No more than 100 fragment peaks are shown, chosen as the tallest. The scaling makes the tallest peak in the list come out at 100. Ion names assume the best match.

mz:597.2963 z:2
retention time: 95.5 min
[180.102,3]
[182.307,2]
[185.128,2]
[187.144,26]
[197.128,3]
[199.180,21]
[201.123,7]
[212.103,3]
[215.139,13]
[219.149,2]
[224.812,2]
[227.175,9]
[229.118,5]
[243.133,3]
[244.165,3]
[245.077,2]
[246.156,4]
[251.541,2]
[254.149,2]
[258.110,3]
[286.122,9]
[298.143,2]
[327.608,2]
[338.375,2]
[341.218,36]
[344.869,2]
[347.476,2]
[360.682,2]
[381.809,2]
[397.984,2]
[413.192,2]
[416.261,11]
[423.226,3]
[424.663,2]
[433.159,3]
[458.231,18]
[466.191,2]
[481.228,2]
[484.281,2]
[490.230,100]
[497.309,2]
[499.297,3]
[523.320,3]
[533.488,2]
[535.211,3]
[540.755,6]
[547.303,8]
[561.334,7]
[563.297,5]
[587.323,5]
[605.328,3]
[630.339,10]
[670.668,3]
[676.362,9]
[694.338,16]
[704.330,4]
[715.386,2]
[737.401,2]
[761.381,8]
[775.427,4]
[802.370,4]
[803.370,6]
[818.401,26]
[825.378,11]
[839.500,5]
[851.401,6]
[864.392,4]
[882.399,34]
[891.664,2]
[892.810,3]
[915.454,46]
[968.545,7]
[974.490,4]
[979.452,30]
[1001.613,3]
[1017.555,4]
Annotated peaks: y9++ at 490.230 | y9-CH4SO at 915.454 | y8 at 882.399 | y9 at 979.452 | a2 at 187.144 | y8-CH4SO at 818.401 | y9-CH4SO++ at 458.231 | y6 at 694.338 | b2 at 215.139 | y4 at 416.261 | y7 at 825.378 | y6-CH4SO at 630.339 | int PGM at 286.122 | y7-CH4SO at 761.381 | y5 at 547.303 | y10++ at 540.755 | int PGMM[Oxidation] at 433.159 | b2-H2O at 197.128 | y7++ at 413.192 | int AL at 185.128
Ranked matches:
1. ITPGMM[Oxidation]MGALR - tentative
2. ITPGMMM[Oxidation]GALR - tentative
These differ only in where the modification sits.
Precursor neutral mass: 1192.578 Da
Probably co-isolated: ILEGSVVGVPPK/2 at m/z 597.86, with b2 at 227.175 | y2 at 244.165 | y3 at 341.218 | y5 at 497.309 | y9 at 839.500 | y10 at 968.545

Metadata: The sample originates from Chlorobaculum tepidum TLS. The proteins were cleaved with trypsin. Fragmentation was done with HCD.